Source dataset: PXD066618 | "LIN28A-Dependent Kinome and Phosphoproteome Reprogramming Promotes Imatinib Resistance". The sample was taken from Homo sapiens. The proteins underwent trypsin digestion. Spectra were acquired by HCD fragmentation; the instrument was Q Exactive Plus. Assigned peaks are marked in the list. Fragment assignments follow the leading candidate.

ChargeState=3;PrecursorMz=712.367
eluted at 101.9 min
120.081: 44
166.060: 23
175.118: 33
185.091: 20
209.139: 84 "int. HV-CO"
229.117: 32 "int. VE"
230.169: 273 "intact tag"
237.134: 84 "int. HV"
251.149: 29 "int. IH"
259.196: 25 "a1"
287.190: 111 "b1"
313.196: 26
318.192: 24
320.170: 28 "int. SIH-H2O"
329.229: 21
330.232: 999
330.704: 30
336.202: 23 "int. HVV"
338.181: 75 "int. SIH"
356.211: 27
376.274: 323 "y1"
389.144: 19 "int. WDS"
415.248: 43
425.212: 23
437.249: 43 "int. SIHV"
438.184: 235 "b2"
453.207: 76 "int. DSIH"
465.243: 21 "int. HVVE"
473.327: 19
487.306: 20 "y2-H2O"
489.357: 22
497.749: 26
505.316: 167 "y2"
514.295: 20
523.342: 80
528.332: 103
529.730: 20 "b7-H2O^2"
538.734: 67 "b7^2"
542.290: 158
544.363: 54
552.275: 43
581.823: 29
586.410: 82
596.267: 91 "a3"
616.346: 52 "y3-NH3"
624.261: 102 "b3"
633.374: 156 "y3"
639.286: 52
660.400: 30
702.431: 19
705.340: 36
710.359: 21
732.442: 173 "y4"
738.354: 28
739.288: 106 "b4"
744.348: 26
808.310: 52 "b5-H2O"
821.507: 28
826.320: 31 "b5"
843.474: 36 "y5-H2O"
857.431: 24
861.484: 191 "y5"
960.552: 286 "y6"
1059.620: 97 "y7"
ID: [TMT6plex]-GC[Trioxidation]WDSIHVVEVQEK[TMT6plex]
Posterior probability: 0.90
Chemical formula: C87[13C]8H149N21[15N]2O30S; Theoretical neutral mass: 2134.0770 Da; Intensity explained: 59%; Cleavages seen: 12 of 13; Protein match: F-actin-capping protein subunit beta (CAPZB, P47756); Residues: 146-159; Precursor neutral mass: 2134.079 Da; Residues the ladder does not order: I6-H7